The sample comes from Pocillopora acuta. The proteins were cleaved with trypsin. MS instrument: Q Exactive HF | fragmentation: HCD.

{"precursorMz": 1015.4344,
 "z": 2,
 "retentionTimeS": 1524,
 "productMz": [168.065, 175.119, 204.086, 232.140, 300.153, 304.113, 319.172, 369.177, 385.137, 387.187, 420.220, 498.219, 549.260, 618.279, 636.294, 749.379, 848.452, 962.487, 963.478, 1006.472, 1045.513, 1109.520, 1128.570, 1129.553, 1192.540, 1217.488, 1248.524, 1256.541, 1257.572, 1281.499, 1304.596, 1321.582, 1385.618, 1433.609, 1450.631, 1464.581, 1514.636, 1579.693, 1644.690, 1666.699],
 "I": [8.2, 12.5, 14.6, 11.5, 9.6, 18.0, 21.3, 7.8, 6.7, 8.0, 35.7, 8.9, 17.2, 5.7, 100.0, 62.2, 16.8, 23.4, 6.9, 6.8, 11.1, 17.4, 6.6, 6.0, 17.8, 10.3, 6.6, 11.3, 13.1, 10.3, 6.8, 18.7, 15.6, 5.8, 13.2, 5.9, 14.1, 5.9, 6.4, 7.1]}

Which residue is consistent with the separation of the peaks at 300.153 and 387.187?
The difference is 87.034, which corresponds to serine (S), residue mass 87.032.

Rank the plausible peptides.
ADLSEEEM(+15.99)M(+15.99)NVISETSGR
Confidence: high, 99%

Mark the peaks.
{"y1 +R": 175.12, "y2 +G": 232.14, "y3 +S": 319.17, "y4 +T": 420.22, "y5 +E": 549.26, "y6 +S": 636.29, "y7 +I": 749.38, "y8 +V": 848.45, "y9 +N": 962.49, "y10 +M(+15.99)": 1109.52, "y11 +M(+15.99)": 1256.54, "y12 +E": 1385.62, "y13 +E": 1514.64, "b3 +ADL": 300.15, "b4 +S": 387.19, "b11": 1281.50, "y6-H2O": 618.28, "y14-CH4SO": 1579.69, "b4-H2O": 369.18, "b5-H2O": 498.22, "b13-NH3": 1464.58}

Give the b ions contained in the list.
b3, b4 and b11.

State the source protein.
Coactosin-like protein (pdam_00023322, A0A3M6T500, Pocillopora damicornis), residues 127 to 144; number of other genes with the same peptide: 1.

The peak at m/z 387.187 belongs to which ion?
The peak at m/z 387.187 is the ion b4, which here means the first 4 residues (ADLS), charge 1+.

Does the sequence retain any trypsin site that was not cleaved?
Missed sites: 0.